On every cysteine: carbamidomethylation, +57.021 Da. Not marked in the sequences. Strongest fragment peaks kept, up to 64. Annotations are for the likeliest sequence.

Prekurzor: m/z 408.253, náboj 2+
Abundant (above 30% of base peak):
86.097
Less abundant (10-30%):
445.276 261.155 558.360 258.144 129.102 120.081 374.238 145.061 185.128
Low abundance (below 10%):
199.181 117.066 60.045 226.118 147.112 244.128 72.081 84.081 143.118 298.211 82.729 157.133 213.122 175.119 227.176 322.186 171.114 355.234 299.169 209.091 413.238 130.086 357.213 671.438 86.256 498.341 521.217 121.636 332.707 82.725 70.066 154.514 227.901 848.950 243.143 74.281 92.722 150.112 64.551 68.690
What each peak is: imm L/I 86.097, y4+ 445.276, y2+ 261.155, y5+ 558.360, b3+ 258.144, y1-H2O+ 129.102, y3+ 374.238, b2+ 145.061, internal LA 185.128, internal LL-CO 199.181, a2+ 117.066, a1+ 60.045, y1+ 147.112, y2-NH3+ 244.128, imm K-NH3 84.081, internal GL-CO 143.118, internal LLA 298.211, internal LA-CO 157.133, internal LL 227.176, internal GL 171.114, internal GLLA 355.234, internal ALN 299.169, y1-NH3+ 130.086, y3-NH3+ 357.213, y6+ 671.438, y2-H2O+ 243.143
Suggested sequence: SGLLALNK (prob. 99%)
Elemental formula: C36H66N10O11
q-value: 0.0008
Source protein: ATP citrate synthase (ASPBRDRAFT_113999, A0A1L9V0K1)
Species: Aspergillus brasiliensis
Neutral mass: 814.491 Da

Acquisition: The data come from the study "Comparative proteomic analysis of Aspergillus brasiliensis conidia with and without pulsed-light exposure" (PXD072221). Derived from Aspergillus brasiliensis CBS 101740. Proteins were cut into peptides with trypsin. Data acquired on Q Exactive HF.